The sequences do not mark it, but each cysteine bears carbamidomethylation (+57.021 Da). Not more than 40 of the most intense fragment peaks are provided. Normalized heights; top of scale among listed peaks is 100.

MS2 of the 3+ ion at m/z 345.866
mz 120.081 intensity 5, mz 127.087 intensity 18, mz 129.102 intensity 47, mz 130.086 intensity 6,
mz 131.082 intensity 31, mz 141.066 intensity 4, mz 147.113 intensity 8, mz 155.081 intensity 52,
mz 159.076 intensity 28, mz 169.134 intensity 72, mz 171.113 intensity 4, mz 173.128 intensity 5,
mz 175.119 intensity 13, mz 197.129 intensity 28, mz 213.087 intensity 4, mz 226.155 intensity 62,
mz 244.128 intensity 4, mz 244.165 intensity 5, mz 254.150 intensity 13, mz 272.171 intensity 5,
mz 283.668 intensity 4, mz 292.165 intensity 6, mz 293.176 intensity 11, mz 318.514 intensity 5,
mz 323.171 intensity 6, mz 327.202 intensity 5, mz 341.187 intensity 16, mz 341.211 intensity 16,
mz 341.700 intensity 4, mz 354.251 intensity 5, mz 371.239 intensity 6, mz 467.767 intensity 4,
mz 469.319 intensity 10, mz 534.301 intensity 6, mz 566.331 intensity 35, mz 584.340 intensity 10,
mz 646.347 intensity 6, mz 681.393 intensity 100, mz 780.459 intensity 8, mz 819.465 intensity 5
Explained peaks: y_2 +KP at 244.165, y_3^2 +P at 171.113, y_4 +K at 469.319, y_5 +D at 584.340, y_6 +P at 681.393, y_7 +V at 780.459, y_8^3 +P at 293.176, y_9^2 +G at 467.767, b_2 +TG at 159.076, y_2-H2O at 226.155, y_5-H2O at 566.331, y_5-H2O^2 at 283.668, b_2-H2O at 141.066, a_2 at 131.082, internal GPV at 254.150, internal KPK at 354.251
First choice: TGPVPDKPKP (firm, 99%)
Modifications: none
Elemental formula: C47H78N12O14
Explained intensity: 49%
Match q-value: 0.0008
Source protein: Adenylyl cyclase-associated protein (CAP1, A0A2B4RD26)

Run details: Enzyme used for proteolysis: trypsin. Ion dissociation was performed by HCD.